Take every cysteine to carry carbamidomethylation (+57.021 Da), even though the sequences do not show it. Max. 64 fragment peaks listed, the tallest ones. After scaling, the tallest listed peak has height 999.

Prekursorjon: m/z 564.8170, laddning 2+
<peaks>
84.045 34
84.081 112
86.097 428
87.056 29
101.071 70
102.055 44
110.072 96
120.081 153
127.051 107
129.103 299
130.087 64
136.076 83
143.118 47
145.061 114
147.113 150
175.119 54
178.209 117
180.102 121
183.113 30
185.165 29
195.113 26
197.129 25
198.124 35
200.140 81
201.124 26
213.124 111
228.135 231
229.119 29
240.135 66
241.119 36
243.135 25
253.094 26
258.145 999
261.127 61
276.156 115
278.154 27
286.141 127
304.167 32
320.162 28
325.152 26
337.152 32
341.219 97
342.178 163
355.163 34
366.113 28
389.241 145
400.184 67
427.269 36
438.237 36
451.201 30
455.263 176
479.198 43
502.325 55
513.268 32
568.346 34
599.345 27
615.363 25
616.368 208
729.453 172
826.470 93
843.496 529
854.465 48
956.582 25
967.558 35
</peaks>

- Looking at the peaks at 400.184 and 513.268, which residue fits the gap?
  Subtraction gives 113.084, which matches the residue mass of leucine or isoleucine (L/I) (113.084).

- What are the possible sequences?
  [Acetyl]-N[Deamidated]KNILENLK
Posterior probability: 0.98

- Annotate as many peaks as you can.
  147.113 y1 | 616.368 y5 | 729.453 y6 | 843.496 y7 | 286.141 b2 | 400.184 b3 | 513.268 b4 | 129.103 y1-H2O | 130.087 y1-NH3 | 599.345 y5-NH3 | 826.470 y7-NH3 | 258.145 a2 | 200.140 NI-CO internal | 228.135 NI internal | 243.135 LE internal | 341.219 NIL internal | 84.045 immonium E-H2O | 84.081 immonium K-NH3 | 86.097 immonium L/I | 87.056 immonium N | 102.055 immonium E

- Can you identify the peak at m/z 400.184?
  The peak at m/z 400.184 belongs to b3, i.e. the first 3 residues (NKN), charge 1+.

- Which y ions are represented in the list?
  y1, y5, y6 and y7.

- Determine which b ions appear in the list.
  b2, b3 and b4.

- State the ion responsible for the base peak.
  Peak at m/z 258.145, assigned a2: the first 2 residues (NK), charge 1+, minus CO.